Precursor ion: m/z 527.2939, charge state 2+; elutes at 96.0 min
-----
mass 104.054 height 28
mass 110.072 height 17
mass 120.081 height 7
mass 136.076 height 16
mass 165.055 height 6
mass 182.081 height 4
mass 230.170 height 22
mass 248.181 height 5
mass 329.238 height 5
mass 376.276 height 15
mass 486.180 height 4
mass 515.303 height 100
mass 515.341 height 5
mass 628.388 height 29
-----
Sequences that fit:
  (tmt)-VADLLMY, probable, 95%
Mods: a TMT 6/10/11-plex tag on the N-terminus | Molecular formula: C46[13C]4H81N8[15N]O13S | Source protein: Glyceraldehyde-3-phosphate dehydrogenase 2 (gapdh-2, Q5MJ86) | Neutral mass: 1052.573 Da | Specificity: one end was not made by the enzyme | Order not shown by the fragments: A2-D3, L5-M6
Annotation: 515.303 (b3); 628.388 (b4); 104.054 (imm(M)); 230.170 (tag ion); 136.076 (imm(Y)); 329.238 (b1); 182.081 (y1)

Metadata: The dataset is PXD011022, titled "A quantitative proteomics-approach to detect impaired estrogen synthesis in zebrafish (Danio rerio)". The sample derives from Danio rerio. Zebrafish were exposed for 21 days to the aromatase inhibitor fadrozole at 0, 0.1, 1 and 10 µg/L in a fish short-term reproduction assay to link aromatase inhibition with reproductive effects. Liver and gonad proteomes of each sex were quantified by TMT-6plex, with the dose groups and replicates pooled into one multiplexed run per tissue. Sample details: material: testis; time: 21 days exposure. The protein sample was treated with trypsin for digestion. Data acquired on Q Exactive.